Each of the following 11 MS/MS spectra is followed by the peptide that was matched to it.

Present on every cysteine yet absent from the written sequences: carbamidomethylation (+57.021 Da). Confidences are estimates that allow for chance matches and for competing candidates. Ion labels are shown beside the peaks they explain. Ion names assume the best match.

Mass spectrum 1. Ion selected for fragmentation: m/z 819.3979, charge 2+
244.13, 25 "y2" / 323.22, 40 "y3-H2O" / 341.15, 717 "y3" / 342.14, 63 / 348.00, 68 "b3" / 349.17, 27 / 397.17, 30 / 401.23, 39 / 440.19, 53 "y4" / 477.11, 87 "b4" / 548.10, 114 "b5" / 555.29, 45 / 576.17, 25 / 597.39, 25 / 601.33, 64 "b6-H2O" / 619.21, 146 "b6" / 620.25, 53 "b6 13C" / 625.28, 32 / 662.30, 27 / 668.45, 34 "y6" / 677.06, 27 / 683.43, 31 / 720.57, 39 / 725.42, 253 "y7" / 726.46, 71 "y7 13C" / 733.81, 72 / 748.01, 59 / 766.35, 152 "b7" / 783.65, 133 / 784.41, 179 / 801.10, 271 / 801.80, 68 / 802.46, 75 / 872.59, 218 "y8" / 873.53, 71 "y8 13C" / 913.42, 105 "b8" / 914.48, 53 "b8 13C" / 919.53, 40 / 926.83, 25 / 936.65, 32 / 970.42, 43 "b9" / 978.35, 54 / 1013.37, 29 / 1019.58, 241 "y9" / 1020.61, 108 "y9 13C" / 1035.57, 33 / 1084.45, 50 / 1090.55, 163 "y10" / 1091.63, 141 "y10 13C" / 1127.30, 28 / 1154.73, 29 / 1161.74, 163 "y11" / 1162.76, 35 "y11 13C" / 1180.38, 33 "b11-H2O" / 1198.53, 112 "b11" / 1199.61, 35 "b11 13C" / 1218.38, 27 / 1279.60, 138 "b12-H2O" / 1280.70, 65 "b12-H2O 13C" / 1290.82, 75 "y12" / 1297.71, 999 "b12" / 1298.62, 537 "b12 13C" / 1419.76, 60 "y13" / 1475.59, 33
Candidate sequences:
1. M(ox)AEEAAFFGDIVPPK (prob. 99%)
Explained intensity: 76%

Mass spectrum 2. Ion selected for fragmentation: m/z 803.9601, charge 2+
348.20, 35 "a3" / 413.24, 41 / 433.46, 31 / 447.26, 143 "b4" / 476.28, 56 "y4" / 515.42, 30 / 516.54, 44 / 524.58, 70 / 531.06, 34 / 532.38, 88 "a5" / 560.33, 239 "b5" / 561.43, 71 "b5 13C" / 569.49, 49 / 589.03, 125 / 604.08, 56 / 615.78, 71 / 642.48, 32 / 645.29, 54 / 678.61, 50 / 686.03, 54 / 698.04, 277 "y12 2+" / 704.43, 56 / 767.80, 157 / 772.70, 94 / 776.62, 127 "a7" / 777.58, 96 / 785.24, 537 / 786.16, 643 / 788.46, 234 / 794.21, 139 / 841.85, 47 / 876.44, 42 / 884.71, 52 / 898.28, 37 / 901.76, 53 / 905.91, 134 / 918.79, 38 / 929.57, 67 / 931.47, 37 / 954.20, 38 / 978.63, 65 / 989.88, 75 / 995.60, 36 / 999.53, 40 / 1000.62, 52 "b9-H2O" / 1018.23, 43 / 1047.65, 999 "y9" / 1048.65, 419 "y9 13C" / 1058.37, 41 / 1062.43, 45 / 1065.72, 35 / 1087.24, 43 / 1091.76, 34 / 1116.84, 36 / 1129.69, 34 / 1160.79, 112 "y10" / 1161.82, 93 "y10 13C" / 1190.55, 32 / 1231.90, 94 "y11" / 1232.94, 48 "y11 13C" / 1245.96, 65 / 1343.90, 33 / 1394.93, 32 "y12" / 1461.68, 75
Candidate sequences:
1. VIYALPM(ox)LTILTDK (prob. 90%)
Explained intensity: 42%

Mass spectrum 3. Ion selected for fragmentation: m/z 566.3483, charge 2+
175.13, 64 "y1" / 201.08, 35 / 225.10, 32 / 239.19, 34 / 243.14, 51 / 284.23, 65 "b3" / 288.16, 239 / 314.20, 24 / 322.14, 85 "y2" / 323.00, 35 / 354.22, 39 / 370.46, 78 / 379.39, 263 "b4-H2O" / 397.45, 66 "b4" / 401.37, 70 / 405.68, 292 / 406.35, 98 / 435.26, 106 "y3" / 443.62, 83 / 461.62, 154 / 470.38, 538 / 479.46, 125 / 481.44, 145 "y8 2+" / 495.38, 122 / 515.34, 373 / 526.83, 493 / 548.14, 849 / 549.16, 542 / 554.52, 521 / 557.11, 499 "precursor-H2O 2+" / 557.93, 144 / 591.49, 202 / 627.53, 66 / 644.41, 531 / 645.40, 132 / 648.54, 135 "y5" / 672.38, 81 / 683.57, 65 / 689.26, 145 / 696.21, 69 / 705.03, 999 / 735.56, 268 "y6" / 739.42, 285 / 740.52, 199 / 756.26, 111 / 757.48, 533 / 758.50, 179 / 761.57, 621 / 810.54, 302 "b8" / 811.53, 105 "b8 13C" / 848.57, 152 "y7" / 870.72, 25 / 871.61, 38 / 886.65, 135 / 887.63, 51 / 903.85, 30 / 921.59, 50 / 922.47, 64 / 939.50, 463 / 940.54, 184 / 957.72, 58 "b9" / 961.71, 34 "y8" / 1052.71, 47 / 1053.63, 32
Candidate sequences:
1. GIIISNVIFR (prob. 98%)
Explained intensity: 19%

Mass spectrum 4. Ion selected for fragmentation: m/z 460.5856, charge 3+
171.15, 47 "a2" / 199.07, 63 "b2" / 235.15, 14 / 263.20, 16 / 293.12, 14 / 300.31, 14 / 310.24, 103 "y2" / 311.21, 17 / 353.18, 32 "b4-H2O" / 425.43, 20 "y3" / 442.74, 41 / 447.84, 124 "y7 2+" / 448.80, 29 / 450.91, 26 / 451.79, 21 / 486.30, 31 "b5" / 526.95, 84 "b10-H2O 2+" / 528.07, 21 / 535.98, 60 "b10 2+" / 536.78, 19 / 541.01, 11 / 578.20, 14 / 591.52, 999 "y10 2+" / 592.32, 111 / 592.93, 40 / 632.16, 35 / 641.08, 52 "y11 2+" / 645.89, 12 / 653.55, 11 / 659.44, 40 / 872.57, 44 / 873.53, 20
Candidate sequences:
1. VVTADLKDIDYK (prob. 99%)
Explained intensity: 74%

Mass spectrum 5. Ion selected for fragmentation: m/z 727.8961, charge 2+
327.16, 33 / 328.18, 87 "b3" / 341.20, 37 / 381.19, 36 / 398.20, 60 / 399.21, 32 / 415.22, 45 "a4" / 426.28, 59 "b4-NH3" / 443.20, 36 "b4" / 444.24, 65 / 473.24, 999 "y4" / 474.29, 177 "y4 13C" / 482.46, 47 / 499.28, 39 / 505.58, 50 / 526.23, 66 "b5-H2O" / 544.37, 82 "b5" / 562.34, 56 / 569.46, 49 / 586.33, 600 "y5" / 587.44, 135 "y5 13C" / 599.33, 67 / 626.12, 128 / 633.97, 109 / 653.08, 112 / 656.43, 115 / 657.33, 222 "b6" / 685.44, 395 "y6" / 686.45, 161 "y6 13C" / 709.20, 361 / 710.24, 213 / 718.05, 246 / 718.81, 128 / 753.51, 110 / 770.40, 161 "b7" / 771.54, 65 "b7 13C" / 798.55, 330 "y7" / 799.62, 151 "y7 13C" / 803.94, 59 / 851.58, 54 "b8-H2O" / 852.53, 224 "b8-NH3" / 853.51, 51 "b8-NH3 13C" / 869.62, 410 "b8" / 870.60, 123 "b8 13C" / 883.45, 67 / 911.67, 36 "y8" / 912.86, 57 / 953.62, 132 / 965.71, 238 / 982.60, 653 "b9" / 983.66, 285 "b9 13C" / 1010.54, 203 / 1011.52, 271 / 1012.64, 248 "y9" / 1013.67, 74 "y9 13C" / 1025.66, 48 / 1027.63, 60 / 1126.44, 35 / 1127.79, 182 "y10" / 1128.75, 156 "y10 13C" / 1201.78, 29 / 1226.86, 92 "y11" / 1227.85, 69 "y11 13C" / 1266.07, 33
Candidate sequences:
1. NNVDTLIVIPNDK (prob. 99%)
Explained intensity: 66%

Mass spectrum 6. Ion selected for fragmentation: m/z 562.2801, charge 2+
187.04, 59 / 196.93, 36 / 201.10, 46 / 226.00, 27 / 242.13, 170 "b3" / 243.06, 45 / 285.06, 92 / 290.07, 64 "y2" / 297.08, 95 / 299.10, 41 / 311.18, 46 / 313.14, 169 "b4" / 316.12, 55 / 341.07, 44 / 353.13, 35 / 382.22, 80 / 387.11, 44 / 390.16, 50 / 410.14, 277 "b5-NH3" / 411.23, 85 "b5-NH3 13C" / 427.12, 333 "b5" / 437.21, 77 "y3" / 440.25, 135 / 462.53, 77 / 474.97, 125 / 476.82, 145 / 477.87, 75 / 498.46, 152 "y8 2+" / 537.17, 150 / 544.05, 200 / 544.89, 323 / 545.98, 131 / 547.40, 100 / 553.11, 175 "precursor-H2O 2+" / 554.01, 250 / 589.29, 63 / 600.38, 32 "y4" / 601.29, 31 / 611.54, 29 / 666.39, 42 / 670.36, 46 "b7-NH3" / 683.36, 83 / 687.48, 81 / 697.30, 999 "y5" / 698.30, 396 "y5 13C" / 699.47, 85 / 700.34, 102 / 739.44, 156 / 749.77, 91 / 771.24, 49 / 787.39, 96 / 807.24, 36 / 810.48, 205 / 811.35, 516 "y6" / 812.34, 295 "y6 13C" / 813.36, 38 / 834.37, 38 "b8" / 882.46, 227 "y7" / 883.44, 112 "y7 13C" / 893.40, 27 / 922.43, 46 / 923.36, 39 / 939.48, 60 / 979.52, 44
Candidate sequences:
1. GALANPYFDR (prob. 99%)
Explained intensity: 52%

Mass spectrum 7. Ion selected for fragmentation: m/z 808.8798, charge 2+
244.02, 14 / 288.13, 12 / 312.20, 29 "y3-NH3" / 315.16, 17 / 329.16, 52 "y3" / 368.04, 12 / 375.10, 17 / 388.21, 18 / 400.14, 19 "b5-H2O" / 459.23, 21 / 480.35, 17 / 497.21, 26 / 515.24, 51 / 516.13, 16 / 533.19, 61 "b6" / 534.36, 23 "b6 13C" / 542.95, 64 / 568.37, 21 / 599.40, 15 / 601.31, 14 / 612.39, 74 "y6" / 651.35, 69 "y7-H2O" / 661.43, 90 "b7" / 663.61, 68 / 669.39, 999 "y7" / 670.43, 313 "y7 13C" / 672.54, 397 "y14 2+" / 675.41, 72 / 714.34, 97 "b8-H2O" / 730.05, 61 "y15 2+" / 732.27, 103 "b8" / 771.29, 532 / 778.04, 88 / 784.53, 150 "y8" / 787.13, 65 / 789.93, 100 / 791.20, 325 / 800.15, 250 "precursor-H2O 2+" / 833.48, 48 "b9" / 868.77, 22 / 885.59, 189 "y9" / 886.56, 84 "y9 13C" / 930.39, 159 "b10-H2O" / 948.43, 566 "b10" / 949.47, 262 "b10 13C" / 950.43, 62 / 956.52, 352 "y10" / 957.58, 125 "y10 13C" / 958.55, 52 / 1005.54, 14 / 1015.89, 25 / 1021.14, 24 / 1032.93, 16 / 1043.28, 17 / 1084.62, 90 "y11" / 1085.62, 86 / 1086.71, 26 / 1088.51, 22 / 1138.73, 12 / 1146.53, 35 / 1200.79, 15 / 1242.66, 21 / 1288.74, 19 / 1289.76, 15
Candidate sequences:
1. TGDGSDKATDGPSVGPR (prob. 99%)
Explained intensity: 69%

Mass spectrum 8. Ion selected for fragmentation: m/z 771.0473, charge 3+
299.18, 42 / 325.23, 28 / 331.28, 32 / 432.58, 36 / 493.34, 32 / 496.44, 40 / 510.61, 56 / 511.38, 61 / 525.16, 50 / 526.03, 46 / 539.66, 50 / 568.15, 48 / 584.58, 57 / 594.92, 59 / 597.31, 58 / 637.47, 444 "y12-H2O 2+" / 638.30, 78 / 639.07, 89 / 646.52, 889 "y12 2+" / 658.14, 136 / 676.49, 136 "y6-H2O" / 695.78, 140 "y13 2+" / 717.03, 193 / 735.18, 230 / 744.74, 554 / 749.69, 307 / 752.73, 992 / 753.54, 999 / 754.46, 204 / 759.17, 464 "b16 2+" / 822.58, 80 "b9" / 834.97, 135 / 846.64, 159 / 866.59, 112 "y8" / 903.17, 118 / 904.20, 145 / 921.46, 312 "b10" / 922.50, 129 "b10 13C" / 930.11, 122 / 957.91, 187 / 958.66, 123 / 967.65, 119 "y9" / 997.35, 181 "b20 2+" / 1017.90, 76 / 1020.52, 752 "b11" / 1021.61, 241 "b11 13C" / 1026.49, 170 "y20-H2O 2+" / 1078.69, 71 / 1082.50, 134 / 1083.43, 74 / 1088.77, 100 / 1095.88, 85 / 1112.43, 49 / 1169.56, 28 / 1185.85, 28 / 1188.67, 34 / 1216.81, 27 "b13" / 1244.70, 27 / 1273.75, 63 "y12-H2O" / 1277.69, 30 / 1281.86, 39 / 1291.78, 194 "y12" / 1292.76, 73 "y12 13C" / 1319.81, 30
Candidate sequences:
1. AAVM(ox)GGGDFVVPVQTATDFLDGK (prob. 90%)
Explained intensity: 42%

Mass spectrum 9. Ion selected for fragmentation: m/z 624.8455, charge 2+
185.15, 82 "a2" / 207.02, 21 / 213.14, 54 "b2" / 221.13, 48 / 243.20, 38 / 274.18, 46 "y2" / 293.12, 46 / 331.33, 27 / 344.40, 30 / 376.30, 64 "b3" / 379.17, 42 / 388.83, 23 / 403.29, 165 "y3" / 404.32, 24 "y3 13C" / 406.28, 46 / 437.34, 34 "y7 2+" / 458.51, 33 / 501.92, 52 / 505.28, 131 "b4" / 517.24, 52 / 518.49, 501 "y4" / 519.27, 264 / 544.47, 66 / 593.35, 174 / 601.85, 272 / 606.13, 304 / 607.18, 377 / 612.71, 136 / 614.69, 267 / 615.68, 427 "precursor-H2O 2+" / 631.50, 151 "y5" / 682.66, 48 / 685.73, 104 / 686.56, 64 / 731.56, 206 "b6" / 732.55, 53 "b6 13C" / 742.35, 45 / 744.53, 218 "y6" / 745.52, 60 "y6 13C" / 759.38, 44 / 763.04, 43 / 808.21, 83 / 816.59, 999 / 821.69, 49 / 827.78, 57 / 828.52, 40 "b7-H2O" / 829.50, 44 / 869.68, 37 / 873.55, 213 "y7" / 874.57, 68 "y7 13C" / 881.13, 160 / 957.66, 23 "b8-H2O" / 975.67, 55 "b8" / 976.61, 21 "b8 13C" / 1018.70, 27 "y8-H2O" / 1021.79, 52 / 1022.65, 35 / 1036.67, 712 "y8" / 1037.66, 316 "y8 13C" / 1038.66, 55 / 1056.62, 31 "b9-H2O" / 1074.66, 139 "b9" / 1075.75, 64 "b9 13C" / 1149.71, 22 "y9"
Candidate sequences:
1. VIYELIDEVR (prob. 99%)
Explained intensity: 48%

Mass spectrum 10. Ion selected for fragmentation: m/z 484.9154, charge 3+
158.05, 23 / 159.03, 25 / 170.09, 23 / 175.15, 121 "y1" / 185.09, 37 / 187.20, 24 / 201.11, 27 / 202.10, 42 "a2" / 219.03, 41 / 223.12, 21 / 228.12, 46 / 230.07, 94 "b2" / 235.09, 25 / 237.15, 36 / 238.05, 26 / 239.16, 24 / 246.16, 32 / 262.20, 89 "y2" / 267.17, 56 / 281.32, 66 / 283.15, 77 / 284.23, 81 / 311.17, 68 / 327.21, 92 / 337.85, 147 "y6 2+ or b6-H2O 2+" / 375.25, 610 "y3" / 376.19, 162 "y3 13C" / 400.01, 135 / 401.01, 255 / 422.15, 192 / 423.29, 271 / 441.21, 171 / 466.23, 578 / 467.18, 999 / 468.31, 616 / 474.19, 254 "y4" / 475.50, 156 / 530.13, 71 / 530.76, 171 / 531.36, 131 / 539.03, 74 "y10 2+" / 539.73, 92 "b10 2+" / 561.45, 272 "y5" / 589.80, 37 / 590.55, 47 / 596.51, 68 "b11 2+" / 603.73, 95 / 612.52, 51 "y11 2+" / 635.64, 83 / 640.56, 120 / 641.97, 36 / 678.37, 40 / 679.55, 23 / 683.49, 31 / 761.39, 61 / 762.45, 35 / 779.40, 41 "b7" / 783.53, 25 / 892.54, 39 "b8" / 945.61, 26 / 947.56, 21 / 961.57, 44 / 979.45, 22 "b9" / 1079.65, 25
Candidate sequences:
1. DNFSDLSLSVISR (prob. 99%)
Explained intensity: 29%

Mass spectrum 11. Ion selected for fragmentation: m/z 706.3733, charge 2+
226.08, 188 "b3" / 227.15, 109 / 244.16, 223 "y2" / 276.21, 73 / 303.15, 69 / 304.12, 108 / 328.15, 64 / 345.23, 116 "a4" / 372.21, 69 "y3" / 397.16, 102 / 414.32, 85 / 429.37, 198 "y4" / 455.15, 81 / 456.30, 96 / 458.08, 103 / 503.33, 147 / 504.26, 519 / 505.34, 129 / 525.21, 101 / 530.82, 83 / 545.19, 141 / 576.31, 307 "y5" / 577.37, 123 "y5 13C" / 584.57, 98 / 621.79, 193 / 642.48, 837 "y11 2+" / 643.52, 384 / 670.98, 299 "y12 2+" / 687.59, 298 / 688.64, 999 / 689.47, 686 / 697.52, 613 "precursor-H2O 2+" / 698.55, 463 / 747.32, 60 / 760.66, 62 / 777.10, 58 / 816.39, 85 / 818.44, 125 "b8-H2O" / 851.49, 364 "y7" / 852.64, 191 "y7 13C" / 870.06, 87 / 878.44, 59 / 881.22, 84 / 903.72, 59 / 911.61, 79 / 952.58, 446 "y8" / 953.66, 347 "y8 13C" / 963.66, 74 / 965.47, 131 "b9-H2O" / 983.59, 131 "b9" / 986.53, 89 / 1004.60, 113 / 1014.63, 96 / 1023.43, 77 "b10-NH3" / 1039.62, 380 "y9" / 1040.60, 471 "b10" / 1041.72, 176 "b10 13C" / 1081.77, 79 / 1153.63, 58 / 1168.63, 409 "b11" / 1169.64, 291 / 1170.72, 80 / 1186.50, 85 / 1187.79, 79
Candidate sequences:
1. AGPFSTFQFGKPK (prob. 99%)
Explained intensity: 48%

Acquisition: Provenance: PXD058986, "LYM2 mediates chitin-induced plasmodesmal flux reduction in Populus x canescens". Source organism: Populus tremula x Populus alba. Protein cleavage by trypsin. Spectra were acquired on LTQ Orbitrap Velos. Low-resolution MS/MS; allow 0.5 m/z on fragment masses.